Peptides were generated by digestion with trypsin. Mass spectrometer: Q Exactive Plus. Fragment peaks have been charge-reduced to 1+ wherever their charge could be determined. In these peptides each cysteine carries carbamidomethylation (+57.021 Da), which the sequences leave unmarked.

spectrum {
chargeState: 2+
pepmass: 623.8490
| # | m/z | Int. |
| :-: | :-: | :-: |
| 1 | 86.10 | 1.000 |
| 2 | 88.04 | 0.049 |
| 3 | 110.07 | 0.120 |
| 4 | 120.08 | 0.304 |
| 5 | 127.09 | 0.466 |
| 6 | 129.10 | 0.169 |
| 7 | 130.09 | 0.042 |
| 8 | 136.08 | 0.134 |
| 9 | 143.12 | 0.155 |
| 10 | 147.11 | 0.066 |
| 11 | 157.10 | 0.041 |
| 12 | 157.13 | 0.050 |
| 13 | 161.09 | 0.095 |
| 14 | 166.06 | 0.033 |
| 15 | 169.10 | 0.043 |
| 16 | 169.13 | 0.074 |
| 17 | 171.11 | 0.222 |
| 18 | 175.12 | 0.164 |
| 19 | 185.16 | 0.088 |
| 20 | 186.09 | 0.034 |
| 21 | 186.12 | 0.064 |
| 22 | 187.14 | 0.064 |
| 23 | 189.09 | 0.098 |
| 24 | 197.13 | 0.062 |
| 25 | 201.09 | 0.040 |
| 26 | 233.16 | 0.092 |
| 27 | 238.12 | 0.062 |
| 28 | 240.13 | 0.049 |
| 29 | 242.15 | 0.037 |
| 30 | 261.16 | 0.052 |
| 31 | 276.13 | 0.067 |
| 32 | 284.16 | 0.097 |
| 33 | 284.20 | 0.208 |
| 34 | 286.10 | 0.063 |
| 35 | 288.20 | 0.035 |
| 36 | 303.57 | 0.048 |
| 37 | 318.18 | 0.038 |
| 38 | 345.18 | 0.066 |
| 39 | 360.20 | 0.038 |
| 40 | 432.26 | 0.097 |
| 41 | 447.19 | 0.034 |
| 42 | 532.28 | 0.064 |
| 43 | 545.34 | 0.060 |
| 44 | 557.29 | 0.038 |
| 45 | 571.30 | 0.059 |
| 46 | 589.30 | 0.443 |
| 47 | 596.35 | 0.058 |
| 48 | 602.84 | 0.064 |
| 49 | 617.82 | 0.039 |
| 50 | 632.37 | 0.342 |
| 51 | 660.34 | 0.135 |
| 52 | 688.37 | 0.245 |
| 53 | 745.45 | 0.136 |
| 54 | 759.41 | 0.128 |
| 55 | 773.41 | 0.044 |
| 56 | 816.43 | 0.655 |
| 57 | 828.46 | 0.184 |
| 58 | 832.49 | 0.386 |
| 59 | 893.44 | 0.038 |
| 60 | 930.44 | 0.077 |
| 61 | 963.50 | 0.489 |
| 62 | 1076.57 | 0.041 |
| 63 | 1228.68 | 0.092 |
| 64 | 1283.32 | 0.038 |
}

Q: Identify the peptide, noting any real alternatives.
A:
1. GILFGAVGTAGQR | almost certain, 99%

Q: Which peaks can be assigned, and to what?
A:
* 175.12 = y1
* 360.20 = y3
* 532.28 = y5
* 589.30 = y6
* 688.37 = y7
* 759.41 = y8
* 816.43 = y9
* 963.50 = y10
* 1076.57 = y11
* 171.11 = b2
* 284.20 = b3
* 571.30 = y6-H2O
* 143.12 = a2
* 129.10 = internal-VG-CO
* 157.10 = internal-VG
* 186.09 = internal-GQ
* 233.16 = internal-LF-CO
* 261.16 = internal-LF
* 276.13 = internal-FGA
* 318.18 = internal-LFG
* 86.10 = immonium L/I
* 120.08 = immonium F